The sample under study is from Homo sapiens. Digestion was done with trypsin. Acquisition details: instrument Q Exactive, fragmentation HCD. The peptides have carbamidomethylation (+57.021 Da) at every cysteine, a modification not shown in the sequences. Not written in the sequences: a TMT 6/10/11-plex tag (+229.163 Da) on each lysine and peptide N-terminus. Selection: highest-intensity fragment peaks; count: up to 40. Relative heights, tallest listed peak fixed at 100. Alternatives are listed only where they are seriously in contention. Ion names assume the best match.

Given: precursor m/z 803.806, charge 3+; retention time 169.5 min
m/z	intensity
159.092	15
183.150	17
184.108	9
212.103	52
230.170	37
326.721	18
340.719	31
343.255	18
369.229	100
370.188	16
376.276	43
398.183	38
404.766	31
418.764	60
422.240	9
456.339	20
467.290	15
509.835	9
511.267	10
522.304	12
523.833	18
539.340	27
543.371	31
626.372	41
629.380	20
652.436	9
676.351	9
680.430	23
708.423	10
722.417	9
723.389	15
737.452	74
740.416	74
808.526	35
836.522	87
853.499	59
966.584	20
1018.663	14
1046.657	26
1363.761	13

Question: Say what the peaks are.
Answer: 159.092 Imm-W, 184.108 internal-PN-CO, 212.103 internal-PN, 230.170 tag ion, 340.719 b(4) 2+, 343.255 b(1), 369.229 b(5) 2+, 376.276 y(1), 398.183 internal-PNW, 418.764 b(6) 2+, 422.240 internal-PLPN, 456.339 b(2), 467.290 b(7) 2+, 511.267 internal-LPNW, 523.833 b(8) 2+, 539.340 y(2), 543.371 b(3), 626.372 y(3), 629.380 b(10) 2+, 652.436 a(4), 680.430 b(4), 722.417 b(11) 2+, 723.389 y(4)-NH3, 737.452 b(5), 740.416 y(4), 808.526 a(6), 836.522 b(6), 853.499 y(5), 966.584 y(6), 1018.663 a(8), 1046.657 b(8), 1363.761 y(9)

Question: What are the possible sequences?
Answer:
* LLSHGVPLPNWLINSYK, very strong, 99%

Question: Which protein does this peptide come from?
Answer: Nuclear pore complex protein Nup160 (NUP160, Q12769), residues 1314 to 1330.

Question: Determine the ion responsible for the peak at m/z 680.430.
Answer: It is b(4) at m/z 680.430: the first 4 residues (LLSH), charge 1+.

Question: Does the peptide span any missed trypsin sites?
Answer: None were missed.

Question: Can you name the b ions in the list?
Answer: b1, b2, b3, b4, b5, b6, b7, b8, b10 and b11.